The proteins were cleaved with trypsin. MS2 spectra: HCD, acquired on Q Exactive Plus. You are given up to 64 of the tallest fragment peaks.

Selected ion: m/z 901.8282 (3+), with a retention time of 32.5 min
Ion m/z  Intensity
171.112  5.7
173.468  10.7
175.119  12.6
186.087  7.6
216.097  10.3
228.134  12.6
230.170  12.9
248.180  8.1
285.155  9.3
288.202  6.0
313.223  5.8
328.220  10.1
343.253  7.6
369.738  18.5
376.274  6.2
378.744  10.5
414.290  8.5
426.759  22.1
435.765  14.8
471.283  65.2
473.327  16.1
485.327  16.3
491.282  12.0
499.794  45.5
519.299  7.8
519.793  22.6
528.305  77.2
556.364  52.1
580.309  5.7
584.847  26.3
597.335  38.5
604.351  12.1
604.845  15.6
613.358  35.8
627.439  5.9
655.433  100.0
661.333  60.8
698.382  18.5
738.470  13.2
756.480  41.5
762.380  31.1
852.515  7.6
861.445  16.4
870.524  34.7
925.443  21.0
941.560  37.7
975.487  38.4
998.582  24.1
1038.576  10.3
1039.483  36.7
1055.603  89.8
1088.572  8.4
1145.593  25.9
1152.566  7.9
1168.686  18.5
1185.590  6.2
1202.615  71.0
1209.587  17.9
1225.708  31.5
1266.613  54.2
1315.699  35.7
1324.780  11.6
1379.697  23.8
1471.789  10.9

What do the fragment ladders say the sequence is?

For the precursor at m/z 901.8282 in charge state 3+, the neutral mass is 2702.463 Da.

y ladder as read from the C-terminus, with water plus a proton (19.018) as the base:
y1 175.119: +156.101 = R
y2 288.202: +113.083 = L/I
y? 661.333: +373.131 = a gap of unknown composition
y? 762.380: +101.047 = T
y? 925.443: +163.063 = Y
y? 1039.483: +114.040 = N
y? 1152.566: +113.083 = L/I
y? 1209.587: +57.021 = G
y? 1266.613: +57.026 = G
y? 1379.697: +113.084 = L/I
Subtract the last y ion from the whole peptide (MH+): 1323.77 = a gap of unknown composition

b fragments, read from the N-terminus, starting with one proton (1.007):
b1 343.253: +342.246 = L/I with the terminal +229.16
b2 414.290: +71.037 = A
b3 485.327: +71.037 = A
b4 556.364: +71.037 = A
b5 655.433: +99.069 = V
b6 756.480: +101.047 = T
b7 870.524: +114.044 = N
b8 941.560: +71.036 = A
b9 998.582: +57.022 = G
b10 1055.603: +57.021 = G
b11 1168.686: +113.083 = L/I
b12 1225.708: +57.022 = G
b13 1324.780: +99.072 = V

The steps fix [TMT6plex]-LAAAVTNAGGLGVLGGLNYT[373.131]LR, where a mass stands for residues that they leave open. Read L as L or I.

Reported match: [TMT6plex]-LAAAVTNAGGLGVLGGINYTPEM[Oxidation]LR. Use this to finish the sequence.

373.131 = PEM[Oxidation] (calculated 373.131)
Calculated mass 2702.463 Da; observed 2702.463 Da.

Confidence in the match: secure, 99%
Matched peaks:
ion	m/z
internal AV	171.112
y1	175.119
internal NA	186.087
internal TN	216.097
internal IN	228.134
tag ion	230.170
internal GIN	285.155
y2	288.202
b1	343.253
b2	414.290
b3	485.327
b4	556.364
y5-CH4SO	597.335
a5	627.439
b5	655.433
y5	661.333
y6-CH4SO	698.382
b6-H2O	738.470
b6	756.480
y6	762.380
b7-H2O	852.515
y7-CH4SO	861.445
b7	870.524
y7	925.443
b8	941.560
y8-CH4SO	975.487
b9	998.582
b10-NH3	1038.576
y8	1039.483
b10	1055.603
y9-CH4SO	1088.572
y23++	1145.593
y9	1152.566
b11	1168.686
y11-CH4SO	1202.615
y10	1209.587
b12	1225.708
y11	1266.613
y12-CH4SO	1315.699
b13	1324.780
y12	1379.697
y14-CH4SO	1471.789